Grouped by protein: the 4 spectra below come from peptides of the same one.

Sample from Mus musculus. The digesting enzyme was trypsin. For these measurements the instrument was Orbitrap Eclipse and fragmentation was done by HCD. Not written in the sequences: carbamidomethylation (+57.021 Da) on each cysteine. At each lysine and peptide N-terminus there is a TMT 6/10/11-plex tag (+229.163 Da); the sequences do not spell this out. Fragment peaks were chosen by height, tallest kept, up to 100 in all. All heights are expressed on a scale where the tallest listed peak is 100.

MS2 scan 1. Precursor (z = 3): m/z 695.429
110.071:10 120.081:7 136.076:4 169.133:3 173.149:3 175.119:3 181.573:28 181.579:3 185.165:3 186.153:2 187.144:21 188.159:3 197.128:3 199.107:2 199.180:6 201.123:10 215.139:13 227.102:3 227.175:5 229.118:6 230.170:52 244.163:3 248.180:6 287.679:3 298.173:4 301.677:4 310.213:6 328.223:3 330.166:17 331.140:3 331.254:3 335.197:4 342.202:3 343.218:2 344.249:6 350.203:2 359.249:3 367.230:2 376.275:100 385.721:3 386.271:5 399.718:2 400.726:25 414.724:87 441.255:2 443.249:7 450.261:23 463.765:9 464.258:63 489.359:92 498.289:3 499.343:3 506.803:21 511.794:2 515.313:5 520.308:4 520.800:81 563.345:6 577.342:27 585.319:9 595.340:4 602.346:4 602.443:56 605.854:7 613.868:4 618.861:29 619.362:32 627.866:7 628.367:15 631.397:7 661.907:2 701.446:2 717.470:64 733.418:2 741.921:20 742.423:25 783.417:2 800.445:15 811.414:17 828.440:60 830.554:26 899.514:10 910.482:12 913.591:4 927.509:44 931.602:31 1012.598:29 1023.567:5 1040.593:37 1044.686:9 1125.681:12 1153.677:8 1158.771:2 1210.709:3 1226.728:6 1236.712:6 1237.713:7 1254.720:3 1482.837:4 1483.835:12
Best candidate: RESPEVLLTLDILK (confidence 99%)
Annotation: 376.275 -> y1; 489.359 -> y2; 414.724 -> b5(2+); 520.800 -> b7(2+); 717.470 -> y4; 464.258 -> b6(2+); 828.440 -> b5; 602.443 -> y3; 230.170 -> cleaved tag; 927.509 -> b6; 1040.593 -> b7; 619.362 -> b9-H2O(2+) isotope; 931.602 -> y6; 1012.598 -> a7; 618.861 -> b9-H2O(2+); 577.342 -> b8(2+); 830.554 -> y5; 742.423 -> b11(2+) isotope; 187.144 -> int LT-CO; 741.921 -> b11(2+); 330.166 -> int TLD; 811.414 -> b5-NH3; 800.445 -> a5; 215.139 -> int LT; 1125.681 -> a8; 910.482 -> b6-NH3; 201.123 -> int EV-CO; 899.514 -> a6; 585.319 -> b3-NH3; 1044.686 -> y7; 1153.677 -> b8; 627.866 -> b9(2+); 1237.713 -> b9-H2O isotope; 443.249 -> int LTLD; 229.118 -> int EV; 199.180 -> int LL-CO; 1236.712 -> b9-H2O; 1226.728 -> a9; 310.213 -> int LLT-H2O; 227.175 -> int LL; 515.313 -> b2; 386.271 -> b1; 1023.567 -> b7-NH3; 602.346 -> b3; 301.677 -> b3(2+); 913.591 -> y6-H2O; 1482.837 -> b11; 227.102 -> int PE; 197.128 -> int LT-H2O; 1254.720 -> b9; 498.289 -> b2-NH3; 342.202 -> int EVL; 328.223 -> int LLT; 359.249 -> y1-NH3; 511.794 -> b7-H2O(2+); 350.203 -> b4(2+); 199.107 -> int PE-CO

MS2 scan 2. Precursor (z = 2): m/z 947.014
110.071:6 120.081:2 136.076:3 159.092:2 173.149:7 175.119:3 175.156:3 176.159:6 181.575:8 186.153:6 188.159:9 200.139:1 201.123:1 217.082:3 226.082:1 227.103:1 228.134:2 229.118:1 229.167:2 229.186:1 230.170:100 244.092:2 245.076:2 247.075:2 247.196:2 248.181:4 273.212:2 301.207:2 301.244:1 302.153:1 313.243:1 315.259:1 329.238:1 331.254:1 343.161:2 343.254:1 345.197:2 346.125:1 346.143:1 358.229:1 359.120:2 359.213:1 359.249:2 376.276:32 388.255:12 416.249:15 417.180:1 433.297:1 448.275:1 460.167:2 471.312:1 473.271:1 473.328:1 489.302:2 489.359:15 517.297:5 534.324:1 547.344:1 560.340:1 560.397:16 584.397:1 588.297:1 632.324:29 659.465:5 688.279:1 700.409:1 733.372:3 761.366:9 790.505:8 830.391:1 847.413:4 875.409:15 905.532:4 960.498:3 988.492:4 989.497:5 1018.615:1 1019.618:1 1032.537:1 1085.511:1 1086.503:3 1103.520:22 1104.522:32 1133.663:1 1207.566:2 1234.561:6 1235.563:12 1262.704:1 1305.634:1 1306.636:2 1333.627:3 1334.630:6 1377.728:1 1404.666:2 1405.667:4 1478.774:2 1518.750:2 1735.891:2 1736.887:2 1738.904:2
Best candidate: WTDENIDMVALK (confidence 99%)
Annotation: 230.170 -> cleaved tag; 376.276 -> y1; 632.324 -> b3; 1103.520 -> b7; 560.397 -> y3; 875.409 -> b5; 416.249 -> b1; 489.359 -> y2; 388.255 -> a1; 761.366 -> b4; 790.505 -> y5; 1234.561 -> b8; 659.465 -> y4; 517.297 -> b2; 989.497 -> b6 isotope; 905.532 -> y6; 988.492 -> b6; 847.413 -> a5; 733.372 -> a4; 960.498 -> a6; 217.082 -> int TD; 1333.627 -> b9; 1086.503 -> b7-NH3; 244.092 -> int EN; 159.092 -> imm W; 343.161 -> int NID; 460.167 -> int TDEN; 228.134 -> int NI; 489.302 -> a2; 359.120 -> int DEN; 247.075 -> int DM; 1404.666 -> b10; 245.076 -> int DE; 359.249 -> y1-NH3; 1019.618 -> y7 isotope; 346.143 -> int DMV; 417.180 -> int DMVA; 302.153 -> int MVA; 1018.615 -> y7; 346.125 -> int TDE; 1085.511 -> b7-H2O; 200.139 -> int NI-CO; 201.123 -> int ID-CO; 226.082 -> int EN-H2O; 229.118 -> int ID; 1305.634 -> a9

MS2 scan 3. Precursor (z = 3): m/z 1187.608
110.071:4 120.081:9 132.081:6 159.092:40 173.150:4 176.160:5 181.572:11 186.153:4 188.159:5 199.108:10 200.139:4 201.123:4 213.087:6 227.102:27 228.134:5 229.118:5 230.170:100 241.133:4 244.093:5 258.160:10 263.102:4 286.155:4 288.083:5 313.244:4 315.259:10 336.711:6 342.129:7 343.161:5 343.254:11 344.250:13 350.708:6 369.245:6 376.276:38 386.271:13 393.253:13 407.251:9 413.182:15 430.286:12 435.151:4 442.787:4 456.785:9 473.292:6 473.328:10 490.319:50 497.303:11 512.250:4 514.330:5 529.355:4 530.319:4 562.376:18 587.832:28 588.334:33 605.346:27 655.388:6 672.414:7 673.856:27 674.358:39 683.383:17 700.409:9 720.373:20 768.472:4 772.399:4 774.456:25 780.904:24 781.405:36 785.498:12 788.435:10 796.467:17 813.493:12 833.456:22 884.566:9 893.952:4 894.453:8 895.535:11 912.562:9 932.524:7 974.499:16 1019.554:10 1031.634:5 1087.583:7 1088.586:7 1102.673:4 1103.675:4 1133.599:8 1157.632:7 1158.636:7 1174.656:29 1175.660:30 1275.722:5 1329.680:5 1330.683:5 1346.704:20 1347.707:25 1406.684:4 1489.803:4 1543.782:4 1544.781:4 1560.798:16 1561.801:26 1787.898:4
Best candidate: RQWIVFDGDVDPEWVENLNSVLDDNK (confidence 99%)
Annotation: 230.170 -> cleaved tag; 490.319 -> y2; 159.092 -> imm W; 674.358 -> b9(2+) isotope; 376.276 -> y1; 781.405 -> b11(2+) isotope; 588.334 -> b7(2+) isotope; 1175.660 -> b7 isotope; 1174.656 -> b7; 587.832 -> b7(2+); 605.346 -> y3; 673.856 -> b9(2+); 227.102 -> int PE; 1561.801 -> b11 isotope; 1347.707 -> b9 isotope; 780.904 -> b11(2+); 833.456 -> y5; 1346.704 -> b9; 720.373 -> y4; 683.383 -> b3-NH3; 796.467 -> b4-NH3; 1560.798 -> b11; 413.182 -> int PEW; 386.271 -> b1; 785.498 -> a4; 813.493 -> b4; 895.535 -> b5-NH3; 497.303 -> b2-NH3; 199.108 -> int PE-CO; 1019.554 -> y7; 258.160 -> int WV-CO; 884.566 -> a5; 120.081 -> imm F; 407.251 -> b4(2+); 456.785 -> b5(2+); 912.562 -> b5; 700.409 -> b3; 894.453 -> b13(2+) isotope; 1133.599 -> y8; 342.129 -> int DPE; 932.524 -> y6; 1158.636 -> b7-NH3 isotope; 1157.632 -> b7-NH3; 672.414 -> a3; 213.087 -> int DP; 473.292 -> y2-NH3; 350.708 -> b3(2+); 288.083 -> int DGD; 244.093 -> int EN; 1330.683 -> b9-NH3 isotope; 228.134 -> int NL; 229.118 -> int VE; 1329.680 -> b9-NH3; 343.161 -> int VEN; 514.330 -> b2; 435.151 -> int FDGD; 893.952 -> b13(2+); 512.250 -> int PEWV; 1544.781 -> b11-NH3 isotope; 286.155 -> int WV; 201.123 -> int VE-CO; 263.102 -> int FD; 200.139 -> int NL-CO; 1543.782 -> b11-NH3; 530.319 -> b6(2+)

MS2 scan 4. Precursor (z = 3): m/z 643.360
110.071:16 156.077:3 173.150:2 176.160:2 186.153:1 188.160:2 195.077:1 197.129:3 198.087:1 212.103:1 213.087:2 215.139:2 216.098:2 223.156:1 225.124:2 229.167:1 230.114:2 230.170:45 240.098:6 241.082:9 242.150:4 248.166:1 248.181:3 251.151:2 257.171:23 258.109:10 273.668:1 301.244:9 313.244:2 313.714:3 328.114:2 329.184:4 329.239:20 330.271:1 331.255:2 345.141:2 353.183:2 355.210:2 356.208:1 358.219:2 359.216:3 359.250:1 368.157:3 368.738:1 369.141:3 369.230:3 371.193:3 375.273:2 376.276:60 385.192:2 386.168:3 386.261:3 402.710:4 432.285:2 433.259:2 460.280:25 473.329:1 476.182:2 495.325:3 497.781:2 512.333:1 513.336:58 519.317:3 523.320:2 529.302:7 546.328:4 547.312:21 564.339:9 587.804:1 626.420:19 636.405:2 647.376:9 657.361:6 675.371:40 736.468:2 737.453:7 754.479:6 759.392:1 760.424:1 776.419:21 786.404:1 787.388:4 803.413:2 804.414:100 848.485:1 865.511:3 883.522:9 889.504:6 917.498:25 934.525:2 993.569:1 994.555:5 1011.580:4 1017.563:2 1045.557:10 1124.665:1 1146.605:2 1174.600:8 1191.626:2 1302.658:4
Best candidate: VMSQEIQEQLHK (confidence 99%)
Annotation: 804.414 -> b5; 376.276 -> y1; 513.336 -> y2; 230.170 -> cleaved tag; 675.371 -> b4; 460.280 -> b2; 917.498 -> b6; 257.171 -> y2(2+); 547.312 -> b3; 776.419 -> a5; 329.239 -> b1; 626.420 -> y3; 110.071 -> imm H; 1045.557 -> b7; 258.109 -> int QE; 647.376 -> a4; 301.244 -> a1; 883.522 -> y5; 1174.600 -> b8; 529.302 -> b3-H2O; 737.453 -> y4-NH3; 754.479 -> y4; 657.361 -> b4-H2O; 889.504 -> a6; 240.098 -> int QE-H2O; 994.555 -> y6-NH3; 242.150 -> int IQ; 1011.580 -> y6; 1302.658 -> b9; 787.388 -> b5-NH3; 369.230 -> y4-NH3(2+); 865.511 -> y5-H2O; 371.193 -> int QEI; 519.317 -> a3; 386.168 -> int QEQ; 495.325 -> y2-H2O; 313.714 -> y3(2+); 368.157 -> int QEQ-H2O; 251.151 -> int LH; 345.141 -> int SQE; 230.114 -> int QE-CO; 432.285 -> a2; 736.468 -> y4-H2O; 1017.563 -> a7; 216.098 -> int SQ; 476.182 -> int MSQE; 497.781 -> y6-NH3(2+); 1146.605 -> a8; 353.183 -> int QEI-H2O; 433.259 -> y5-H2O(2+); 359.250 -> y1-NH3; 198.087 -> int SQ-H2O; 223.156 -> int LH-CO; 993.569 -> y6-H2O; 786.404 -> b5-H2O; 1124.665 -> y7

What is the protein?
Cytoplasmic dynein 1 heavy chain 1 (Dync1h1, Q9JHU4).